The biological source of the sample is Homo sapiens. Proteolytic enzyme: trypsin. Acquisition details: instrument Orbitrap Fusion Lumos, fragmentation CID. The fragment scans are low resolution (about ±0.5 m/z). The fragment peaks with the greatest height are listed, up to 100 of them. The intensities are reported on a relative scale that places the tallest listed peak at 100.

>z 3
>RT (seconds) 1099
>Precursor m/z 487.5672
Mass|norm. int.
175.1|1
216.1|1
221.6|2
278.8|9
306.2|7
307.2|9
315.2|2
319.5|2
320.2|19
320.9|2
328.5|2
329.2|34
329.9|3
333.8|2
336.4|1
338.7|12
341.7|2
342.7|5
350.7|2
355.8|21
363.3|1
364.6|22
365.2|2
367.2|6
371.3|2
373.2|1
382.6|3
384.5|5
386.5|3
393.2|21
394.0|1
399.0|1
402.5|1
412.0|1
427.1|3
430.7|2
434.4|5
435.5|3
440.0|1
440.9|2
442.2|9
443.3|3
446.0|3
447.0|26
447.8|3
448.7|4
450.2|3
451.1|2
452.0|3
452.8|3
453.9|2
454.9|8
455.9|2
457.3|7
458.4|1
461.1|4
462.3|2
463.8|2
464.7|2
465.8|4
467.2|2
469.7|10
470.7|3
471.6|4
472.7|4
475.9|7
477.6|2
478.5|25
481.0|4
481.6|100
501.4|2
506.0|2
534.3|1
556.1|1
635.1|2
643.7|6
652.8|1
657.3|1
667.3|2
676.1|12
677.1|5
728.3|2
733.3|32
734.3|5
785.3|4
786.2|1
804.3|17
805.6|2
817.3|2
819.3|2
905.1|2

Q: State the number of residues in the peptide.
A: Length: 10 residues.

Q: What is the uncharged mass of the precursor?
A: From (m/z − 1.00728) × 3 we get 1459.680 Da.

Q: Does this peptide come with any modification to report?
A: Yes, namely a TMTpro tag on the N-terminus and carbamidomethylation on C8.

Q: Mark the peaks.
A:
- 450.2: y3 +C[Carbamidomethyl]DR
- 676.1: y5 +PE
- 338.7: y5++
- 733.3: y6 +G
- 367.2: y6++
- 804.3: y7 +A
- 442.2: b1 +[TMTpro]-H
- 278.8: b2++ +N
- 329.2: b3++ +T
- 364.6: b4++ +A
- 785.3: b5 +G
- 393.2: b5++
- 643.7: b9++
- 355.8: b4-H2O++
- 481.6: parent-H2O+++
- 443.3: b1 13C
- 677.1: y5 13C
- 734.3: y6 13C
- 786.2: b5 13C

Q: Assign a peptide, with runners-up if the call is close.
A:
1) [TMTpro]-HNTAGPEC[Carbamidomethyl]DR (confidence 98%)

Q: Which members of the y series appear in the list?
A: y3, y5, y6 and y7.